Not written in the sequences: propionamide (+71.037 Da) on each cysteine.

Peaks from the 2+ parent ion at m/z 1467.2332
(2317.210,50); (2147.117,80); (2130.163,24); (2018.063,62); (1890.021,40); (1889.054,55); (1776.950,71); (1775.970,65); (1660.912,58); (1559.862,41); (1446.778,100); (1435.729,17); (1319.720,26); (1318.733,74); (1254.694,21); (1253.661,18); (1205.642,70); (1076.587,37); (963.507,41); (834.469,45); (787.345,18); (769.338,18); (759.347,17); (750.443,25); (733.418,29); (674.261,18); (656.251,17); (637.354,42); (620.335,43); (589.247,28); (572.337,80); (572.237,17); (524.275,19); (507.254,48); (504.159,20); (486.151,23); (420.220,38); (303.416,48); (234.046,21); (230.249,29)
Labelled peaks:
420.220: y4
486.151: b5-H2O
504.159: b5
507.254: y5
620.335: y6
656.251: b7-H2O
674.261: b7
733.418: y7
759.347: a8
769.338: b8-H2O
787.345: b8
834.469: y8
963.507: y9
1076.587: y10
1205.642: y11
1318.733: y12
1446.778: y13
1559.862: y14
1660.912: y15
2018.063: y18
2147.117: y19
2317.210: y21
Ranking:
- SEDDGIGIEELDTLQLELETLLSSASR [0.99]
Modifications: none; Formula: C123H205N31O51; Calculated monoisotopic mass: 2932.4401 Da; Backbone bonds with an ion: 17 of 26; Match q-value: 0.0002; Species: Homo sapiens; Observed mass: 2932.452 Da; Stretches of unproven order: S1-G5, E10-D12, S24-R27

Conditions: Taxon: Homo sapiens. The sample: material: anti-Flag immunoprecipitate from whole-cell lysate; extract: Flag affinity pull-down, SDS-PAGE gel bands. Digestion enzyme: trypsin. Recorded with HCD fragmentation (instrument: Q Exactive HF).